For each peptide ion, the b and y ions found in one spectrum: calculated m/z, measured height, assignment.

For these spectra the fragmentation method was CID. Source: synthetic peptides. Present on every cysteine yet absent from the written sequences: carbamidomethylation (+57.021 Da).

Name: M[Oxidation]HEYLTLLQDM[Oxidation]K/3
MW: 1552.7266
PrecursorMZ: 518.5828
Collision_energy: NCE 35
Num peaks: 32
147.113 1 y1
205.091 1 y3(2+)
269.121 5 y4(2+)
285.102 2 b2
289.107 1 b4(2+)
294.148 16 y2
325.663 26 y5(2+)
345.649 3 b5(2+)
382.205 38 y6(2+)
396.173 32 b6(2+)
409.175 31 y3
414.144 1 b3
432.728 22 y7(2+)
452.715 55 b7(2+)
489.270 1 y8(2+)
509.257 92 b8(2+)
537.234 100 y4
570.802 1 y9(2+)
573.287 21 b9(2+)
577.208 9 b4
630.800 4 b10(2+)
635.323 1 y10(2+)
650.318 93 y5
690.292 20 b5
704.318 15 b11(2+)
763.402 19 y6
791.339 29 b6
864.450 6 y7
904.423 39 b7
977.534 1 y8
1017.507 3 b8
1145.566 1 b9

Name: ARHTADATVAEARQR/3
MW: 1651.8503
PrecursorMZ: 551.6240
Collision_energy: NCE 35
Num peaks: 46
175.119 3 y1
183.106 1 b3(2+)
228.146 5 b2
230.143 1 y3(2+)
233.630 1 b4(2+)
265.662 25 y4(2+)
269.148 1 b5(2+)
303.178 4 y2
326.662 5 b6(2+)
330.183 1 y5(2+)
362.180 6 b7(2+)
365.204 1 b3
365.701 2 y6(2+)
412.704 6 b8(2+)
415.236 3 y7(2+)
459.279 1 y3
462.238 3 b9(2+)
465.759 2 y8(2+)
466.252 1 b4
501.278 100 y9(2+)
530.316 3 y4
537.289 9 b5
558.791 3 y10(2+)
562.278 2 b11(2+)
594.310 9 y11(2+)
597.797 1 b12(2+)
644.834 14 y12(2+)
652.316 38 b6
659.358 3 y5
675.847 11 b13(2+)
713.363 88 y13(2+)
723.353 4 b7
730.395 5 y6
739.877 16 b14(2+)
791.414 1 y14(2+)
824.401 5 b8
829.464 2 y7
923.469 2 b9
930.512 1 y8
994.506 1 b10
1001.549 1 y9
1116.576 1 y10
1123.549 7 b11
1187.613 1 y11
1194.586 1 b12
1288.660 1 y12

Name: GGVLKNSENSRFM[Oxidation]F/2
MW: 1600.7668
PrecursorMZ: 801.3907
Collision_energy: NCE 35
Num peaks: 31
313.122 3 y2
327.203 15 b4
393.211 1 b8(2+)
450.233 1 b9(2+)
455.298 20 b5
460.190 4 y3
517.224 1 y8(2+)
569.341 13 b6
571.799 7 b11(2+)
574.245 1 y9(2+)
616.291 7 y4
638.293 27 y10(2+)
645.333 10 b12(2+)
656.373 5 b7
694.835 30 y11(2+)
703.323 12 y5
718.851 15 b13(2+)
744.369 4 y12(2+)
772.880 1 y13(2+)
785.415 10 b8
817.366 22 y6
899.458 6 b9
946.409 16 y7
986.490 3 b10
1033.441 44 y8
1142.591 12 b11
1147.484 100 y9
1275.579 21 y10
1289.660 5 b12
1388.663 3 y11
1487.731 1 y12

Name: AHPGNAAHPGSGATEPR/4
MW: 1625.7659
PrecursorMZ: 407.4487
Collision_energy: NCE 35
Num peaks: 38
175.119 6 y1
201.111 2 y3(2+)
209.103 100 b2
239.114 1 b5(2+)
251.635 11 y4(2+)
252.789 1 b8(3+)
272.172 29 y2
274.632 1 b6(2+)
285.140 16 b9(3+)
287.153 1 y5(2+)
306.156 7 b3
333.158 4 b11(3+)
352.165 5 b12(3+)
363.178 5 b4
375.844 13 b13(3+)
378.680 39 b8(2+)
384.191 4 y12(3+)
387.691 18 y8(2+)
401.214 40 y3
422.206 1 y13(3+)
427.207 38 b9(2+)
441.213 1 y14(3+)
477.220 1 b5
484.892 4 b16(3+)
502.262 13 y4
519.250 4 y16(3+)
527.744 18 b12(2+)
540.265 6 y11(2+)
548.258 12 b6
563.263 28 b13(2+)
575.784 4 y12(2+)
619.295 2 b7
678.308 2 b15(2+)
709.842 2 y15(2+)
717.353 1 y7
756.354 1 b8
853.406 1 b9
910.428 1 b10

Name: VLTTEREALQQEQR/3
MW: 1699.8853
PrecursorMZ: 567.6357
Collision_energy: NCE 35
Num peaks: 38
175.119 1 y1
213.160 10 b2
216.614 1 y3(2+)
280.643 1 y4(2+)
303.178 7 y2
314.207 2 b3
344.672 4 y5(2+)
350.703 1 b6(2+)
401.214 4 y6(2+)
415.224 1 b7(2+)
415.255 1 b4
432.220 6 y3
436.733 1 y7(2+)
450.743 4 b8(2+)
507.285 6 b9(2+)
544.298 1 b5
560.279 11 y4
571.314 1 b10(2+)
579.305 4 y9(2+)
635.344 6 b11(2+)
643.826 5 y10(2+)
688.337 13 y5
694.350 18 y11(2+)
699.865 2 b12(2+)
700.399 4 b6
744.874 100 y12(2+)
763.894 3 b13(2+)
801.416 11 y13(2+)
801.421 11 y6
829.441 1 b7
872.458 1 y7
900.479 3 b8
1001.501 1 y8
1013.563 2 b9
1141.621 1 b10
1157.602 1 y9
1269.680 1 b11
1398.722 1 b12